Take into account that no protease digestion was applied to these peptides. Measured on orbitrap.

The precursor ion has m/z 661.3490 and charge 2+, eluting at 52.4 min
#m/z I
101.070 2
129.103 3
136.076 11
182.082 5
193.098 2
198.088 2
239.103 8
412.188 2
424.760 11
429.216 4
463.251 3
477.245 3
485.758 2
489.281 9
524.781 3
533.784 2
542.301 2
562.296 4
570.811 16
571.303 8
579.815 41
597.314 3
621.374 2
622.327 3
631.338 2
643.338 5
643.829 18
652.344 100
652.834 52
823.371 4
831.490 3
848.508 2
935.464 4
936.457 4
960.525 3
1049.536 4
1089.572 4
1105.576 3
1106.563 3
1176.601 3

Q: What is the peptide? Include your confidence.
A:
#1 QSEEARRLLGY (confidence 0.99)

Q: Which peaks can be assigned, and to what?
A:
652.344: precursor-18(2+)
652.834: precursor-17(2+)
570.811: b10(2+)
424.760: y7(2+)
136.076: Imm-Y
489.281: y8(2+)
239.103: y2
182.082: y1
1089.572: y9-17
562.296: b10-17(2+)
429.216: b7(2+)
960.525: y8-17
831.490: y7-17
1176.601: y10-17
597.314: y10(2+)
477.245: b8-17(2+)
621.374: y5
101.070: a1
542.301: b9(2+)
198.088: b2-18
485.758: b8(2+)
533.784: b9-17(2+)
848.508: y7

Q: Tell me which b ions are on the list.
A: b7, b8, b9 and b10.

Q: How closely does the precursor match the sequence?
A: Calculated m/z 661.3466 implies an error of +3.7 ppm.

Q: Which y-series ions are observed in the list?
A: y1, y2, y5, y7, y8 and y10.